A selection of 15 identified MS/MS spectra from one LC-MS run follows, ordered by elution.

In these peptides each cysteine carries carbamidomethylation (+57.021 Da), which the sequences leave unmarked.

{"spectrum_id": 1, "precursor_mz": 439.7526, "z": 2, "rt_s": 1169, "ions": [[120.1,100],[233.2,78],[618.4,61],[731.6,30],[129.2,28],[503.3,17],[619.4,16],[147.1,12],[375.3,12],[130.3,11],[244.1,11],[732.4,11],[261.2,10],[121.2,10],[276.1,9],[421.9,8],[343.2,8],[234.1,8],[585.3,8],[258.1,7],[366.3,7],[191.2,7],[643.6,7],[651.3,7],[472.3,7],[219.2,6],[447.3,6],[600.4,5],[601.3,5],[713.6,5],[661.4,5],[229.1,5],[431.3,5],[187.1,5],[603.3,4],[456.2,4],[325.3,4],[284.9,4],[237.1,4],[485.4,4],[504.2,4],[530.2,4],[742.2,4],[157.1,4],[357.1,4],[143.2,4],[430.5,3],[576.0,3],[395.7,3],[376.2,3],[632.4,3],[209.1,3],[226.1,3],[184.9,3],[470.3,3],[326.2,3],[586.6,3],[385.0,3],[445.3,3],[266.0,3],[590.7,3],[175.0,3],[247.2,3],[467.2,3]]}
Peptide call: FLDKVEK
Posterior probability: 0.99
Chemical formula: C41H67N9O12; Mass error: -0.3 ppm; Intensity explained: 48%; Species: Methylorubrum extorquens; Measured neutral mass: 877.491 Da
Fragment annotation: 129.2 y1-H2O, 147.1 y1, 233.2 a2, 261.2 b2, 276.1 y2, 375.3 y3, 376.2 b3, 485.4 y4-H2O, 503.3 y4, 585.3 b5-H2O, 600.4 y5-H2O, 603.3 b5, 618.4 y5, 619.4 y5 iso1, 731.6 y6, 732.4 b6

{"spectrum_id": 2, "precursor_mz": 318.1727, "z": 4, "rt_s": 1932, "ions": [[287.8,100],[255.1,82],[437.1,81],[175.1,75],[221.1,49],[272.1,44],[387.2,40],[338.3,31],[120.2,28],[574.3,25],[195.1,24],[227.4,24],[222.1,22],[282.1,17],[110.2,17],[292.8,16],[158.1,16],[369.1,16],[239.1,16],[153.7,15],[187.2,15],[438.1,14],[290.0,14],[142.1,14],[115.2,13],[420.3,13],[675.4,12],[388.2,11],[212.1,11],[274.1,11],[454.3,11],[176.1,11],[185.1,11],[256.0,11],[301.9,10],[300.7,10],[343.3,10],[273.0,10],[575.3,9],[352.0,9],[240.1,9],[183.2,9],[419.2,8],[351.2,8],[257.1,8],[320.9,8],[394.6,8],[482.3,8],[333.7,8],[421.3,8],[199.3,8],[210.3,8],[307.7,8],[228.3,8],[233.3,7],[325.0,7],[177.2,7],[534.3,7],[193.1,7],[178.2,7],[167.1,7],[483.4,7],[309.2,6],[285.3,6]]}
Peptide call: DRPLLTHFDR
Posterior probability: 0.99
Chemical formula: C56H88N18O16; Mass error: -0.7 ppm; Intensity explained: 51%; Measured neutral mass: 1268.662 Da
Fragment annotation: 120.2 Imm-F, 158.1 y1-NH3, 175.1 y1, 185.1 b3(2+), 255.1 b2-NH3, 272.1 b2, 287.8 y4(2+), 290.0 y2, 338.3 y5(2+), 351.2 b3-H2O, 369.1 b3, 394.6 y6(2+), 419.2 y3-H2O, 437.1 y3, 438.1 y3 iso1, 574.3 y4, 575.3 y4 iso1, 675.4 y5

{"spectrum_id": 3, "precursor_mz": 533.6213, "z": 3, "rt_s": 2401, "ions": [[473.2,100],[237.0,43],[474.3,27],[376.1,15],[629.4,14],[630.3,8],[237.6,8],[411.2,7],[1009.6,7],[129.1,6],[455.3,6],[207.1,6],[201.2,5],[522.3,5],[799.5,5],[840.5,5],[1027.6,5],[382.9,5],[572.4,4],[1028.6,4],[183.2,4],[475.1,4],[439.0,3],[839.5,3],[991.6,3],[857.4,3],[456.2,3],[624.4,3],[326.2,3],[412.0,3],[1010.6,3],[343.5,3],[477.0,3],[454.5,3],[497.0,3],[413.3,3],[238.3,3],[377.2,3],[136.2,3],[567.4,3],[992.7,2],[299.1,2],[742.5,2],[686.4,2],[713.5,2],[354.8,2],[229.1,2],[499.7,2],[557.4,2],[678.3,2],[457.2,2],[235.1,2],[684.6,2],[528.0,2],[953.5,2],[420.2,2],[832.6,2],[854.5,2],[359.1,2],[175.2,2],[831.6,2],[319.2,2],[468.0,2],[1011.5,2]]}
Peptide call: EVDKLQSGLGVPGGSR
Posterior probability: 0.99
Chemical formula: C67H115N21O24; Mass error: -0.2 ppm; Intensity explained: 65%; Measured neutral mass: 1597.842 Da
Fragment annotation: 175.2 y1, 201.2 a2, 229.1 b2, 237.0 b4(2+) or y5(2+), 319.2 y3, 326.2 b3-H2O, 376.1 y4, 377.2 y4 iso1, 473.2 y5, 474.3 y5 iso1, 572.4 y6, 629.4 y7, 713.5 b6, 742.5 y8, 799.5 y9, 839.5 b8-H2O, 840.5 b8-NH3, 857.4 b8, 953.5 b9-NH3, 1009.6 b10-H2O, 1010.6 b10-H2O iso1, 1027.6 b10

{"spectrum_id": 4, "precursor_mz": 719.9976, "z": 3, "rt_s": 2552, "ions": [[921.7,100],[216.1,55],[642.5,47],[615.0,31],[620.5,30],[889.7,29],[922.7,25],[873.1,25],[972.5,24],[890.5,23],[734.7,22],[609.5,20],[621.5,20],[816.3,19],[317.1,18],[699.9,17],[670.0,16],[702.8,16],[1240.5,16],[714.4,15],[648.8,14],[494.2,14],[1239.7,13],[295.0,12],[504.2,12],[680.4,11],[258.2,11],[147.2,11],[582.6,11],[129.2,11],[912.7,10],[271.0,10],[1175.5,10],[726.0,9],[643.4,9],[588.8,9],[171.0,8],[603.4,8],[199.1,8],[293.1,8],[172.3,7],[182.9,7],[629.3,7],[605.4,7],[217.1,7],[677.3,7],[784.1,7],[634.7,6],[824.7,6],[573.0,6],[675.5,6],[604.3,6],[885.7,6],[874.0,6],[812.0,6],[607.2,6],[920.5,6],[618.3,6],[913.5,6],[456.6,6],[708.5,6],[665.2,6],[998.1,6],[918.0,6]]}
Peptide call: TNTPNYEVPTEM(+15.99)RDFAEK
Posterior probability: 0.99
Chemical formula: C92H140N24O34S; Mass error: +1.2 ppm; Intensity explained: 48%; Measured neutral mass: 2156.971 Da
Fragment annotation: 129.2 y1-H2O, 147.2 y1, 199.1 b2-NH3, 216.1 b2, 258.2 y2-H2O, 317.1 b3, 456.6 y7(2+), 494.2 y4, 582.6 y14(3+), 615.0 b11-H2O(2+) or y15(3+), 620.5 y10(2+), 642.5 y16-H2O(3+), 670.0 y11(2+), 734.7 y12(2+), 816.3 y13(2+), 873.1 y14(2+), 921.7 y15(2+), 1239.7 y10

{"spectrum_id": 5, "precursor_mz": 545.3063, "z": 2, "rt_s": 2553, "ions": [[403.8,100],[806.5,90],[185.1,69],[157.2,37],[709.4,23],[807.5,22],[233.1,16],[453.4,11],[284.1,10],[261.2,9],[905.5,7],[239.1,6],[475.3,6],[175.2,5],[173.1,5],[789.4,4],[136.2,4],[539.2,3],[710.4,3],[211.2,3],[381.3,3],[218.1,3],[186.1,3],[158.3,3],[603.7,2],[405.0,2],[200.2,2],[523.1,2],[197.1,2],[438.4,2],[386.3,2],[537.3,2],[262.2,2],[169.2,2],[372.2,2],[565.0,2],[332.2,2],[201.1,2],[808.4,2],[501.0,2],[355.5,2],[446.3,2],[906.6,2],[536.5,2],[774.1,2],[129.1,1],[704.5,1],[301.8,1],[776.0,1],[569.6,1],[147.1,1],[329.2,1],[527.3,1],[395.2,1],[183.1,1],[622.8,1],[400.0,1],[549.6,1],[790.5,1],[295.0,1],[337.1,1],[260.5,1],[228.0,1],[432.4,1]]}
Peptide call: AIVPYANSVR
Posterior probability: 0.99
Chemical formula: C49H80N14O14; Mass error: +0.2 ppm; Intensity explained: 78%; Measured neutral mass: 1088.598 Da
Fragment annotation: 136.2 Imm-Y, 157.2 a2, 175.2 y1, 185.1 b2, 284.1 b3, 381.3 b4, 403.8 y7(2+), 453.4 y8(2+), 475.3 y4, 709.4 y6, 710.4 y6 iso1, 789.4 y7-NH3, 790.5 y7-NH3 iso1, 806.5 y7, 807.5 y7 iso1, 905.5 y8, 906.6 y8 iso1

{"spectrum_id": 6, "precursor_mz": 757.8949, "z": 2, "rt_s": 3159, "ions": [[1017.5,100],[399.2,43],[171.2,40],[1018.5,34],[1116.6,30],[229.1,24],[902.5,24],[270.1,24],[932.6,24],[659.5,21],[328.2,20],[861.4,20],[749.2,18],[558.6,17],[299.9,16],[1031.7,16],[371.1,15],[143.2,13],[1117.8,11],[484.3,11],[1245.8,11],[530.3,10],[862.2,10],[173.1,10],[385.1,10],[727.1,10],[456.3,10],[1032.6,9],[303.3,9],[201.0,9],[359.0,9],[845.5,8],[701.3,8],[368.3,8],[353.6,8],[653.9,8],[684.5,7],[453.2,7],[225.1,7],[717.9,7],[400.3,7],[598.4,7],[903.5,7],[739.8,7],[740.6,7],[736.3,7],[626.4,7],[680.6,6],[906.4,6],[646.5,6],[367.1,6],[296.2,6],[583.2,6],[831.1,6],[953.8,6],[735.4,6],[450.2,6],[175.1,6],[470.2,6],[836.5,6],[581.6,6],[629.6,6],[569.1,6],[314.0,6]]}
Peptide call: ELAAVVASQDGDIAR
Posterior probability: 0.99
Chemical formula: C63H107N19O24; Mass error: +1.1 ppm; Intensity explained: 25%; Species: Methylorubrum extorquens; Measured neutral mass: 1513.775 Da
Fragment annotation: 175.1 y1, 225.1 b2-H2O, 229.1 y2-NH3, 296.2 b3-H2O, 314.0 b3, 359.0 y3, 367.1 b4-H2O, 385.1 b4, 456.3 a5 or y4-H2O, 484.3 b5, 583.2 b6, 626.4 a7, 646.5 y6, 749.2 p-H2O(2+), 861.4 y8, 862.2 y8 iso1, 932.6 y9, 1031.7 y10, 1032.6 y10 iso1

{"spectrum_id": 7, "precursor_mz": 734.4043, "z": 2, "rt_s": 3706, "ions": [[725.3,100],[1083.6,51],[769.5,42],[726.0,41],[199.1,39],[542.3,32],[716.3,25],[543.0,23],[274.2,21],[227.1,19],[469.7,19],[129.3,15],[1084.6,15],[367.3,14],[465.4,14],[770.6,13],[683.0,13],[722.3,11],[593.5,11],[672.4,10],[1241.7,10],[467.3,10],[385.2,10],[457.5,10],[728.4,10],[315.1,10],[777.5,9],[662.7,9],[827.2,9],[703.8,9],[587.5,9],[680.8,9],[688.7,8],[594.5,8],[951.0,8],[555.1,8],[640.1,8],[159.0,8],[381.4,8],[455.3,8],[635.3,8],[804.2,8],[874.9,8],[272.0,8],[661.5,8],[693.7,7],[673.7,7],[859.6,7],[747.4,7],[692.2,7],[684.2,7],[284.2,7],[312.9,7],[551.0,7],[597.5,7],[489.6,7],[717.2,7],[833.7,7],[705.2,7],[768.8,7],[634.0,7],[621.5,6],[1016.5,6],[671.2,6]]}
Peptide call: LIGTPGCPAIVDVR
Posterior probability: 0.99
Chemical formula: C64H110N18O19S; Mass error: +1.7 ppm; Intensity explained: 46%; Measured neutral mass: 1466.794 Da
Fragment annotation: 199.1 a2, 227.1 b2, 274.2 y2, 284.2 b3, 367.3 b4-H2O, 385.2 b4 or y7(2+), 465.4 y8(2+), 542.3 y10(2+), 621.5 y12(2+), 672.4 y6, 725.3 p-H2O(2+), 769.5 y7, 770.6 y7 iso1, 1083.6 y10, 1084.6 y10 iso1, 1241.7 y12

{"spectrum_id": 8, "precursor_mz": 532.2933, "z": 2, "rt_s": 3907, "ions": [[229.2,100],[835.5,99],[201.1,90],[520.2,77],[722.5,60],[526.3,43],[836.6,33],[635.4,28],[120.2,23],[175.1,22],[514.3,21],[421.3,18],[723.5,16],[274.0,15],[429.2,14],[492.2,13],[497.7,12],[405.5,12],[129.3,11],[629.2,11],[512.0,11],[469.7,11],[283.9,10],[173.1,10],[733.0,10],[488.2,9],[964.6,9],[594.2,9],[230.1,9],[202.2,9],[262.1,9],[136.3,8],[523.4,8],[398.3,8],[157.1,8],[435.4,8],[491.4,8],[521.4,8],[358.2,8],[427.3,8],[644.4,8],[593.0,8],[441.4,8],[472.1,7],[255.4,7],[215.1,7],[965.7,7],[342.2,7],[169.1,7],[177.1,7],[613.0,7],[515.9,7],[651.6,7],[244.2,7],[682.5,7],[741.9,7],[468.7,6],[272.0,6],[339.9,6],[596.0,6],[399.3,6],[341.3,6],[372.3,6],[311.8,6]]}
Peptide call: VELSDVFVR
Posterior probability: 0.99
Chemical formula: C48H78N12O15; Mass error: +1.0 ppm; Intensity explained: 63%; Measured neutral mass: 1062.572 Da
Fragment annotation: 120.2 Imm-F, 157.1 y1-H2O, 175.1 y1, 201.1 a2, 229.2 b2, 342.2 b3, 421.3 y3, 429.2 b4, 520.2 y4, 521.4 y4 iso1, 523.4 p-H2O(2+), 526.3 b5-H2O, 635.4 y5, 722.5 y6, 723.5 y6 iso1, 835.5 y7, 836.6 y7 iso1, 964.6 y8, 965.7 y8 iso1

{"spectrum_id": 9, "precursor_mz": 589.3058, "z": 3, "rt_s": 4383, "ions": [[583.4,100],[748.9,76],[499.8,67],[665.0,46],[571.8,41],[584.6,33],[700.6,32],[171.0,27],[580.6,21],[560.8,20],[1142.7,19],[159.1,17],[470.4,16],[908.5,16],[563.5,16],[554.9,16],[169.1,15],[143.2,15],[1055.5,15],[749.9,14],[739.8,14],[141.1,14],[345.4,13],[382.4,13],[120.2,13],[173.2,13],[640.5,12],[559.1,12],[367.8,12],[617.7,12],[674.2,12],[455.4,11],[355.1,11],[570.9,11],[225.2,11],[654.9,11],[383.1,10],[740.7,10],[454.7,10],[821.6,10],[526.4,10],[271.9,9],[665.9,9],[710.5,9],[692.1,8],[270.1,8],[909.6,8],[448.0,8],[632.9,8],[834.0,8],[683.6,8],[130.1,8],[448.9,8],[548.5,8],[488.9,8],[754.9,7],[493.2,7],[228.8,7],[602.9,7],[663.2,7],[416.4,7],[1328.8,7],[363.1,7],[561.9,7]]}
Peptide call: GLVPAWSFSFGGEKQR
Posterior probability: 0.99
Chemical formula: C82H120N22O22; Mass error: +0.5 ppm; Intensity explained: 52%; Measured neutral mass: 1764.896 Da
Fragment annotation: 120.2 Imm-F, 143.2 a2, 159.1 Imm-W, 171.0 b2, 270.1 b3, 454.7 y8(2+), 499.8 y13(3+), 571.8 y10(2+), 583.4 p-H2O(3+), 665.0 y11(2+), 674.2 y6, 700.6 y12(2+), 748.9 y13(2+), 821.6 y7, 908.5 y8, 909.6 y8 iso1, 1055.5 y9, 1142.7 y10, 1328.8 y11

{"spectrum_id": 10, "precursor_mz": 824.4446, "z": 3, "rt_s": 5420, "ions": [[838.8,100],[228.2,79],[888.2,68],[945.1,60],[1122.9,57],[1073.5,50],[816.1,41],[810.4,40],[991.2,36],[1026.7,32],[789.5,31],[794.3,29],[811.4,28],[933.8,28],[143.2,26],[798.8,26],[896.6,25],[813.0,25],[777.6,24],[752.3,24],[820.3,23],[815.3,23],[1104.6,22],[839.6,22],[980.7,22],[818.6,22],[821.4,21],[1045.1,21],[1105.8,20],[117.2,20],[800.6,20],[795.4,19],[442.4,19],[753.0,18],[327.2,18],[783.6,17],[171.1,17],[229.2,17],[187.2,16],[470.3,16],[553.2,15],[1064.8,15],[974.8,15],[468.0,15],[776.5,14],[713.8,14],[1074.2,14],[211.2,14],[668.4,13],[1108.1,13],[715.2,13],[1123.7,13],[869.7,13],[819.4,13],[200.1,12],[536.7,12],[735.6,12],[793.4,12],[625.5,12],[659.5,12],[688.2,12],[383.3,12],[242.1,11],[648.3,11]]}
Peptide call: VQVGEALVGDGNEVAHIDLIIGPR
Posterior probability: 0.90
Chemical formula: C108H179N31O35; Mass error: -2.4 ppm; Intensity explained: 36%; Species: Methylorubrum extorquens; Measured neutral mass: 2470.312 Da
Fragment annotation: 200.1 a2, 211.2 b2-NH3, 228.2 b2, 327.2 b3, 442.4 y4, 668.4 y6, 783.6 y7, 810.4 y15(2+), 818.6 p-H2O(3+), 838.8 y16(2+), 888.2 y17(2+), 896.6 y8, 1073.5 y21(2+), 1104.6 y10, 1122.9 y22(2+)

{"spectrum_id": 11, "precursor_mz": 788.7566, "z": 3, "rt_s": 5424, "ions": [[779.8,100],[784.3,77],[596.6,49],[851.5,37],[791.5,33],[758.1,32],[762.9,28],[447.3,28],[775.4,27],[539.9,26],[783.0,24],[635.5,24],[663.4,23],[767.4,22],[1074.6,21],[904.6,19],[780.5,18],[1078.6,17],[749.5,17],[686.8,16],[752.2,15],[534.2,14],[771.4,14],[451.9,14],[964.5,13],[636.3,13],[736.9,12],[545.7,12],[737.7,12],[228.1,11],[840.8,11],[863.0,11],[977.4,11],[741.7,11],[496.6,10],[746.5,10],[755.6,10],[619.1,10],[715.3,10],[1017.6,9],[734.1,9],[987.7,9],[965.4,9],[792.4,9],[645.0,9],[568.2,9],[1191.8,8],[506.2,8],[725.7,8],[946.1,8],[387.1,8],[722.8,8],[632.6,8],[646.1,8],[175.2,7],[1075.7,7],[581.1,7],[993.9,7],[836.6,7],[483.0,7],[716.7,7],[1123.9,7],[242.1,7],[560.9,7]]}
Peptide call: AVEHSDIVINLVGILQESGSQR
Posterior probability: 0.99
Chemical formula: C101H170N30O35; Mass error: +1.5 ppm; Intensity explained: 34%; Measured neutral mass: 2363.248 Da
Fragment annotation: 175.2 y1, 447.3 y4, 483.0 b9(2+), 506.2 b5-H2O, 534.2 y5, 539.9 b10(2+), 596.6 b11(2+), 663.4 y6, 783.0 p-H2O(3+), 791.5 y7, 792.4 y7 iso1, 851.5 b8 or b16(2+), 904.6 y8, 964.5 b9 or y18(2+), 1017.6 y9, 1074.6 y10, 1075.7 y10 iso1, 1078.6 b10, 1191.8 b11

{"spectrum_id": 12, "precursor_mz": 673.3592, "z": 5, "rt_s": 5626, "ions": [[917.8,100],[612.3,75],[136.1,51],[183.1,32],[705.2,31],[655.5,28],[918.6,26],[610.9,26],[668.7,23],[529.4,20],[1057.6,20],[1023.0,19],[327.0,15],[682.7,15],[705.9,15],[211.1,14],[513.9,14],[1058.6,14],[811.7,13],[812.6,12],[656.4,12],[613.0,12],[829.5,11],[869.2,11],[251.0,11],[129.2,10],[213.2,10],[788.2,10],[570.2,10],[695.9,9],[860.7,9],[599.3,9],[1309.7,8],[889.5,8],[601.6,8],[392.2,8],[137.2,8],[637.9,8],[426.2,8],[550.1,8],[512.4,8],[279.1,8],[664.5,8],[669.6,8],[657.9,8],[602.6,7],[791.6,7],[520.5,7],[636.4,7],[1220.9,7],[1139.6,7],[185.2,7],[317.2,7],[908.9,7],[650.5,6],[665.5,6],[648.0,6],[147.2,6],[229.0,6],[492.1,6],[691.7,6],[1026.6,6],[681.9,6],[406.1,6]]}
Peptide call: NGDKLATELDYVPLPDNVVGLIHEEWKGIK
Posterior probability: 0.99
Chemical formula: C153H240N38O47; Mass error: +1.1 ppm; Intensity explained: 54%; Measured neutral mass: 3361.760 Da
Fragment annotation: 129.2 y1-H2O, 136.1 Imm-Y, 147.2 y1, 317.2 y3, 513.9 y8(2+), 529.4 b10(2+), 599.3 b6, 610.9 b11(2+), 612.3 y16(3+), 655.5 y11(2+), 705.2 y12(2+), 811.7 y14(2+), 829.5 b8, 869.2 y15(2+), 889.5 y7, 917.8 y16(2+), 1023.0 y18(2+), 1026.6 y8, 1057.6 b10, 1058.6 b10 iso1, 1139.6 y9, 1309.7 y11

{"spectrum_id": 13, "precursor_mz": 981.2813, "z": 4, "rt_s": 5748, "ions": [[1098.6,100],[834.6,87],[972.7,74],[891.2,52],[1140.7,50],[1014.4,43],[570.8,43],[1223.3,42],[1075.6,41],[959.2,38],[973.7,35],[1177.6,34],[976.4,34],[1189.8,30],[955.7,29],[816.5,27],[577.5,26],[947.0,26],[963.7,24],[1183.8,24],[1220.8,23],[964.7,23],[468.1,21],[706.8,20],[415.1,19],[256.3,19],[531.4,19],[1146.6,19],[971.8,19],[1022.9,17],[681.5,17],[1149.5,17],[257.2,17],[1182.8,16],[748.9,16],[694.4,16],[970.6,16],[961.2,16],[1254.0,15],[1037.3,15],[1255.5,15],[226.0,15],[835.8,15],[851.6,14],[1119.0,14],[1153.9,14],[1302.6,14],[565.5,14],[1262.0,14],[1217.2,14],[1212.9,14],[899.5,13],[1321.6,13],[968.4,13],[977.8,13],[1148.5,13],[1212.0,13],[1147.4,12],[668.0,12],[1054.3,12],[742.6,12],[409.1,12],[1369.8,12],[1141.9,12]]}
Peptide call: AALTENVGLGDKLSLSGTPAFVIGDEILPGAVGVEPMRK
Posterior probability: 0.90
Chemical formula: C174H289N45O55S; Mass error: +1.0 ppm; Intensity explained: 41%; Measured neutral mass: 3921.096 Da
Fragment annotation: 256.3 b3, 531.4 y4, 570.8 y11(2+), 816.5 y7, 834.6 y16(2+), 891.2 y17(2+), 1014.4 y19(2+), 1075.6 y32(3+), 1098.6 y21(2+), 1140.7 y11, 1141.9 y11 iso1, 1146.6 y34(3+), 1148.5 y22(2+), 1177.6 y23(2+), 1220.8 y24(2+), 1223.3 y36(3+), 1369.8 b14

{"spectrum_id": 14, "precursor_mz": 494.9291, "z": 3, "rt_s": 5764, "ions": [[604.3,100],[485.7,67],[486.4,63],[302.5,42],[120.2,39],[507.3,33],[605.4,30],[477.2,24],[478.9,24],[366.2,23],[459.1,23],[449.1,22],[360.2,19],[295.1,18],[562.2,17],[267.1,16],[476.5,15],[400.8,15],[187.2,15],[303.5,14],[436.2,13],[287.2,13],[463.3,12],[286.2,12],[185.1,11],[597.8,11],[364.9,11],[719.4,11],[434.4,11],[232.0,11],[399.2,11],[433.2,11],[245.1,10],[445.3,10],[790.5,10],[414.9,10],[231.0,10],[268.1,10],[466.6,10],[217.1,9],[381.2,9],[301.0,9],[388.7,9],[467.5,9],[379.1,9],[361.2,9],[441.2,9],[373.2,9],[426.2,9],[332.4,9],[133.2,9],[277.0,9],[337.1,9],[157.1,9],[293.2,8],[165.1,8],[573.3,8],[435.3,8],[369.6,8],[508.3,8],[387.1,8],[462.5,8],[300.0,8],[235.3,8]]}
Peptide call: FFALTLADPFQGR
Posterior probability: 0.99
Chemical formula: C71H103N17O18; Mass error: -0.8 ppm; Intensity explained: 33%; Species: Methylorubrum extorquens; Measured neutral mass: 1481.765 Da
Fragment annotation: 120.2 Imm-F, 157.1 y1-H2O, 232.0 y2, 267.1 a2, 295.1 b2, 360.2 y3, 366.2 b3, 507.3 y4, 508.3 y4 iso1, 562.2 b10(2+) or b5-H2O, 604.3 y5, 605.4 y5 iso1, 719.4 y6, 790.5 y7

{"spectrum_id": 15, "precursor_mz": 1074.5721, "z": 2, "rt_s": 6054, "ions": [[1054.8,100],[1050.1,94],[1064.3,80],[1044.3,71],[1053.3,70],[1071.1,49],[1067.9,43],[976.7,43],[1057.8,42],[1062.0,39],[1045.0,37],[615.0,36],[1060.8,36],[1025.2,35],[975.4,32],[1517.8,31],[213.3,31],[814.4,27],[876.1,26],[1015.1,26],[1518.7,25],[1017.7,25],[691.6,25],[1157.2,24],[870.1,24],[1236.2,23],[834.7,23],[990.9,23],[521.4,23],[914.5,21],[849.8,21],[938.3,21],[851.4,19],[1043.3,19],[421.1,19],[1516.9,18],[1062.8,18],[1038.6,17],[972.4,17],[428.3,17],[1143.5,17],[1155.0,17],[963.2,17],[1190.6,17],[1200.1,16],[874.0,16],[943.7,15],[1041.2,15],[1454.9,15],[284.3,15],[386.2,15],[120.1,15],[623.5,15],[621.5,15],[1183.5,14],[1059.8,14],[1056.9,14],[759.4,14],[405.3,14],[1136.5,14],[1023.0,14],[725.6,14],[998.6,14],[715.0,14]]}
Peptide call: IVFSGQPVALVVAEDFETAR
Posterior probability: 0.90
Chemical formula: C98H154N24O30; Mass error: +1.6 ppm; Intensity explained: 8%; Measured neutral mass: 2147.130 Da
Fragment annotation: 120.1 Imm-F, 213.3 b2, 623.5 y5, 851.4 y16(2+), 938.3 y8, 1136.5 y10, 1516.9 y14

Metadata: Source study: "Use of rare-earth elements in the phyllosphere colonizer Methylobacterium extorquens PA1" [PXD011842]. Sample species: Methylorubrum extorquens PA1. Sample details: strain: PA1; material: bacterial cells; setting: in planta (Arabidopsis thaliana phyllosphere). The protease used was trypsin. MS instrument: Orbitrap Fusion | fragmentation: HCD. MS2 resolution: low (0.5 m/z tolerance).